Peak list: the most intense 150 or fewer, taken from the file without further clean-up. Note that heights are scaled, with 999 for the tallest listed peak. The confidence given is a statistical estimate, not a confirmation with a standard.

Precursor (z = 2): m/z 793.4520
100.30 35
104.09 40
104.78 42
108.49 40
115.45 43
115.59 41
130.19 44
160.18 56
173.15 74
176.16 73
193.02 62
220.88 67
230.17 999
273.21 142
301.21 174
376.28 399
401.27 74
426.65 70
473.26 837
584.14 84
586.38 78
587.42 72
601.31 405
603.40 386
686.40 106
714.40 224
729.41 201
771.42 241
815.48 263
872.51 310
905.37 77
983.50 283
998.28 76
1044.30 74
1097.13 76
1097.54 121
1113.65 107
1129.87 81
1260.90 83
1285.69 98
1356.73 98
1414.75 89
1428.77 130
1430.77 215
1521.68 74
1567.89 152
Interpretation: [TMT6plex]-AGDQLGPDNLK[TMT6plex] (0.99)
Mods: a TMT 6/10/11-plex tag on the N-terminus and a TMT 6/10/11-plex tag on K11
Calculated mass: 1584.8877 Da
Explained intensity: 69%
Backbone bonds with an ion: 8 of 10
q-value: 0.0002
Neutral mass: 1584.889 Da
Peak labels:
230.17 → tag ion
273.21 → a1+
301.21 → b1+
376.28 → y1+
473.26 → b3+
586.38 → y3-NH3+
601.31 → b4+
603.40 → y3+
686.40 → a5+
714.40 → b5+
771.42 → b6+
815.48 → y5+
872.51 → y6+
983.50 → b8+
1097.54 → b9+
1113.65 → y8+
1285.69 → y10+

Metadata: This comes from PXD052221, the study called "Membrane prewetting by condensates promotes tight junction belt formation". The sample material stems from Canis lupus familiaris. Conditions of this sample: strain: MDCK-II. Proteolysis: trypsin. Acquisition instrument: Orbitrap Fusion Lumos.